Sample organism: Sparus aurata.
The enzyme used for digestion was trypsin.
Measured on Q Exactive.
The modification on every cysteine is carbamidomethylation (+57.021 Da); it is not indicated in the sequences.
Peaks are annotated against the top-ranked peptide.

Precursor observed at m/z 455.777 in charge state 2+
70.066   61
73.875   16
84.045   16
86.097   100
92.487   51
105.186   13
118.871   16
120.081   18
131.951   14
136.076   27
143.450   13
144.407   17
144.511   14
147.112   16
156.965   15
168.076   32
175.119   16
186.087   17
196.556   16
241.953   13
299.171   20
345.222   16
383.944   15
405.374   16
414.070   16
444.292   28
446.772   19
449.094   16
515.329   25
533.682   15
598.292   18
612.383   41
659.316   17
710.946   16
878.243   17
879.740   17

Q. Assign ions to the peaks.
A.
175.119 y1
345.222 y3
444.292 y4
515.329 y5
612.383 y6
186.087 b2
299.171 b3
168.076 b2-H2O
446.772 precursor-H2O++
70.066 imm. P
84.045 imm. Q-NH3
86.097 imm. L/I

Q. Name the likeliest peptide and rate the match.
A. QGLPAVGLR
ID confidence: almost certain

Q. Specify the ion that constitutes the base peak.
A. The identity of the m/z 86.097 peak is imm. L/I: the immonium ion of leucine or isoleucine.

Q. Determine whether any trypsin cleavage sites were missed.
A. Missed cleavages: none.

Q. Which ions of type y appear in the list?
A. y1, y3, y4, y5 and y6.

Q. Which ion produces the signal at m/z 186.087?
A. Peak at m/z 186.087, assigned b2: the first 2 residues (QG), charge 1+.